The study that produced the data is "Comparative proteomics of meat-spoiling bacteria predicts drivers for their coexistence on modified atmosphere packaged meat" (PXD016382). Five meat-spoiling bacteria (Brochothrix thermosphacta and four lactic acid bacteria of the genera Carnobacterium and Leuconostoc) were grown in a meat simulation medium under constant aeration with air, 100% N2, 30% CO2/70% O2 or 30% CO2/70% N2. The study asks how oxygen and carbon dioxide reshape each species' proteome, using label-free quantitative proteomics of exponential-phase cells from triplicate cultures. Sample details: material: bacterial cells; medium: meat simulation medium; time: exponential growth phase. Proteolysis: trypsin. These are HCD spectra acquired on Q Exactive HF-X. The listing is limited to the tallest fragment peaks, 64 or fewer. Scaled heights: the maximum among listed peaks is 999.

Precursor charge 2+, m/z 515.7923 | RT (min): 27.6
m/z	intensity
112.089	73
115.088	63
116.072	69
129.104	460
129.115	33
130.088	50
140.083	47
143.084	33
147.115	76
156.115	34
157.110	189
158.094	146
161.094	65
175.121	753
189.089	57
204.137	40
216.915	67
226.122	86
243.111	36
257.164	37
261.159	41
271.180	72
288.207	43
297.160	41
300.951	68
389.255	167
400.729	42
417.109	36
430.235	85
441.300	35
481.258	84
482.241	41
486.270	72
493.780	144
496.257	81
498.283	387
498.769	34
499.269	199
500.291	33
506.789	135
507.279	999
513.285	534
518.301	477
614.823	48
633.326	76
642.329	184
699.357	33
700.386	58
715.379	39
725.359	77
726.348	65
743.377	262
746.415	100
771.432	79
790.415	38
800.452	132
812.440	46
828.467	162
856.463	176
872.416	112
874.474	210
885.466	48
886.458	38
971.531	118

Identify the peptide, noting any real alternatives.
RQIDETIR, 99%

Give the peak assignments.
imm R-NH3	112.089
a1	129.115
y1-H2O	157.110
y1-NH3	158.094
y1	175.121
y2-NH3	271.180
y2	288.207
y3	389.255
b4-NH3	496.257
y4-H2O	500.291
precursor-H2O++	506.789
precursor-NH3++	507.279
b4	513.285
y4	518.301
y5	633.326
b5	642.329
a6	715.379
b6-NH3	726.348
b6	743.377
y6	746.415
a7	828.467
b7	856.463
y7	874.474

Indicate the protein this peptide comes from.
Ribonuclease Y (rny, A0AB35FX95, Leuconostoc gelidum), residues 291 to 298; it is shared, with other genes numbering 1.